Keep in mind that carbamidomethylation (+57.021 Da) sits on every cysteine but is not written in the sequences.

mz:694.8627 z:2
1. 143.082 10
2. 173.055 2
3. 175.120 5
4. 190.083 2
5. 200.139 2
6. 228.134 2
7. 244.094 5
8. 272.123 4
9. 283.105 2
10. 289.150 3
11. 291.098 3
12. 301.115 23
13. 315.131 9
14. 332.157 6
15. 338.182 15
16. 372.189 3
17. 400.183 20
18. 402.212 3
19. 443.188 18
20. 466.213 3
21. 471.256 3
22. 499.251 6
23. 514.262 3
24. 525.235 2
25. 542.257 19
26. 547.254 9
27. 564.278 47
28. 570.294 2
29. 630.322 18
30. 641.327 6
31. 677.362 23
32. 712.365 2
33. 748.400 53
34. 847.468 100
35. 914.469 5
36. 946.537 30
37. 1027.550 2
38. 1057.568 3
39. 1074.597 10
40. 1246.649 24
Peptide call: [+43.0058]-VGDQVVALPEYR
Assignment confidence: 90%
Formula: C61H97N17O20; Precursor error: +0.9 ppm; Bond coverage: 9 of 11; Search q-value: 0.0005; Neutral mass: 1387.711 Da
Interpreted peaks:
143.08 → b1
173.06 → internal-GD
175.12 → y1
200.14 → internal-QV-CO
228.13 → internal-QV
244.09 → internal-DQ
301.12 → internal-GDQ
315.13 → b3
338.18 → y2
400.18 → internal-GDQV
443.19 → b4
514.26 → a5
525.24 → b5-NH3
542.26 → b5
547.25 → y4-NH3
564.28 → y4
641.33 → b6
677.36 → y5
712.37 → b7
748.40 → y6
847.47 → y7
946.54 → y8
1057.57 → y9-NH3
1074.60 → y9
1246.65 → y11

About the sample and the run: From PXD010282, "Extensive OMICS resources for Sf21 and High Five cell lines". Species in the dataset: Spodoptera frugiperda and Trichoplusia ni. Enzymatic digestion was performed using trypsin. Fragment m/z values are singly charged equivalents where a charge could be assigned, and as recorded otherwise.